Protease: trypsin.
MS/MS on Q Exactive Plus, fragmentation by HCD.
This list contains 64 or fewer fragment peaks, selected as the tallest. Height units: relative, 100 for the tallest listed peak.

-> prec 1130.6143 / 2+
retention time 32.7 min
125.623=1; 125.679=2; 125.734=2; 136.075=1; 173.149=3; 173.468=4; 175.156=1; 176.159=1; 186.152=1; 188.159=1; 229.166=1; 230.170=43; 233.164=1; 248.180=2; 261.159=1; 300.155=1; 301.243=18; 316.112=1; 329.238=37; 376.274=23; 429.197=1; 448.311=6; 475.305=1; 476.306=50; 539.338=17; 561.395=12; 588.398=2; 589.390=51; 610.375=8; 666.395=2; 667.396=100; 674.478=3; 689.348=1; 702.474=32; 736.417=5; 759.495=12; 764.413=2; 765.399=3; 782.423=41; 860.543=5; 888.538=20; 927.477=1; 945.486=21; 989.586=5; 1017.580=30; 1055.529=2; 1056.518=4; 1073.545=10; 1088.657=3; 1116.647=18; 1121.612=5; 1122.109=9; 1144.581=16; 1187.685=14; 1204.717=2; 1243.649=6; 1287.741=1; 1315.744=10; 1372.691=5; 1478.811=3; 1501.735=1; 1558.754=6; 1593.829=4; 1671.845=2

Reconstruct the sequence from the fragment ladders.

With m/z 1130.6143 and charge 2+, the precursor has a neutral mass of 2259.214 Da.

y series, C-terminal end first, starting from the mass of water plus a proton (19.018):
y1 376.274: +357.256 = K(+229.16)
y2 539.338: +163.064 = Y
y3 610.375: +71.037 = A
y4 667.396: +57.021 = G
y5 782.423: +115.027 = a mass that would fit D
y6 945.486: +163.063 = Y
y7 1073.545: +128.059 = Q
y8 1144.581: +71.036 = A
y9 1243.649: +99.068 = V
y10 1372.691: +129.042 = E
y11 1501.735: +129.044 = E
y12 1558.754: +57.019 = G
y13 1671.845: +113.091 = L/I
Intact peptide (MH+) less the final y ion: 588.38 = a stretch that the mass alone does not identify

Stepping through the b ions from the N-terminus, beginning from a proton (1.007):
b1 329.238: +328.231 = V with the terminal +229.16
b2 476.306: +147.068 = F
b3 589.390: +113.084 = L/I
b4 702.474: +113.084 = L/I
b5 759.495: +57.021 = G
b6 888.538: +129.043 = E
b7 1017.580: +129.042 = E
b8 1116.647: +99.067 = V
b9 1187.685: +71.038 = A
b10 1315.744: +128.059 = Q
b11 1478.811: +163.067 = Y
b12 1593.829: +115.018 = a mass that would fit D

Putting the steps together: [TMT6plex]-VFLLGEEVAQY{115.018}GAYK[TMT6plex]. This is not a full sequence. Read L as L or I.

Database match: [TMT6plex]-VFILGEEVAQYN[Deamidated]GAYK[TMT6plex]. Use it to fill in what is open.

- N[Deamidated]: calculated 115.027, observed 115.018
Calculated mass 2259.219 Da; observed 2259.214 Da.

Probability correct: 99%
Peak labels:
667.396 y(4)
589.390 b(3)
476.306 b(2)
230.170 intact tag
782.423 y(5)
329.238 b(1)
702.474 b(4)
1017.580 b(7)
376.274 y(1)
945.486 y(6)
888.538 b(6)
301.243 a(1)
1116.647 b(8)
539.338 y(2)
1144.581 y(8)
1187.685 b(9)
759.495 b(5)
561.395 a(3)
1073.545 y(7)
1315.744 b(10)
1122.109 precursor-17(2+)
610.375 y(3)
1243.649 y(9)
448.311 a(2)
1558.754 y(12)
989.586 a(7)
1372.691 y(10)
860.543 a(6)
1121.612 precursor-18(2+)
1593.829 b(12)
1056.518 y(7)-17
1478.811 b(11)
674.478 a(4)
1088.657 a(8)
765.399 y(5)-17
1671.845 y(13)
1287.741 a(10)
136.075 immonium Y
316.112 int GEE
1501.735 y(11)
300.155 int LGE
233.164 int FI-28
429.197 int LGEE
261.159 int FI